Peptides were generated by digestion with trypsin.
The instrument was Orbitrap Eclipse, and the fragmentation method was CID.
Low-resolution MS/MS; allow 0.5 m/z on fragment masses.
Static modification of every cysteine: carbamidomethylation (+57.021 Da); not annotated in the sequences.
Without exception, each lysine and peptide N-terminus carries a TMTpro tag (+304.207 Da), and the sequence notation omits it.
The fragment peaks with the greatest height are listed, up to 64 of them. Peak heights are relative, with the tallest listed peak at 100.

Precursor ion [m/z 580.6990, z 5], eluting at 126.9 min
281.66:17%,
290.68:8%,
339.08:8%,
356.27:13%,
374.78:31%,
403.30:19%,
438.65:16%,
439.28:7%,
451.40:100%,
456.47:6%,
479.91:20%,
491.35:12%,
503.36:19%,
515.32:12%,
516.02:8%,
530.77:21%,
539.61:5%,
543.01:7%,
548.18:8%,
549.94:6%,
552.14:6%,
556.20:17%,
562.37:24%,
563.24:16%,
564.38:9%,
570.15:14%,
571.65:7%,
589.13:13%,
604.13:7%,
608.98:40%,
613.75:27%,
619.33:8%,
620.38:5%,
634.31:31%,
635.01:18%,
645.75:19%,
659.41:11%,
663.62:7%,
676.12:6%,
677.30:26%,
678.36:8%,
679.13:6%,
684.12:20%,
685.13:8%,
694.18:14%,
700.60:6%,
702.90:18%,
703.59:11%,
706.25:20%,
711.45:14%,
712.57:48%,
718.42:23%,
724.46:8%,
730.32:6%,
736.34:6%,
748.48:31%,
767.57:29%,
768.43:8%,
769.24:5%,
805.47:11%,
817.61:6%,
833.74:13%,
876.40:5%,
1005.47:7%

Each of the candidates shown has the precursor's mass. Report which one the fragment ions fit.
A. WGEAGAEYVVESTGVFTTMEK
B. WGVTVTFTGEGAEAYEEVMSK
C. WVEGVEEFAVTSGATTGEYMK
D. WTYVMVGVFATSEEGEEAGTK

A, that is, WGEAGAEYVVESTGVFTTMEK.

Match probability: 99%
Peak annotations: 356.27 [y3++], 374.78 [b4++], 451.40 [y1], 491.35 [b1], 548.18 [b2], 562.37 [y2-H2O], 608.98 [y8++], 634.31 [b9++], 659.41 [b3-H2O or y9++], 677.30 [b3], 678.36 [b3 isotope], 684.12 [b10++], 702.90 [y10++], 711.45 [y3], 748.48 [b4 or b11++], 767.57 [y11++], 805.47 [b5], 876.40 [b6], 1005.47 [b7]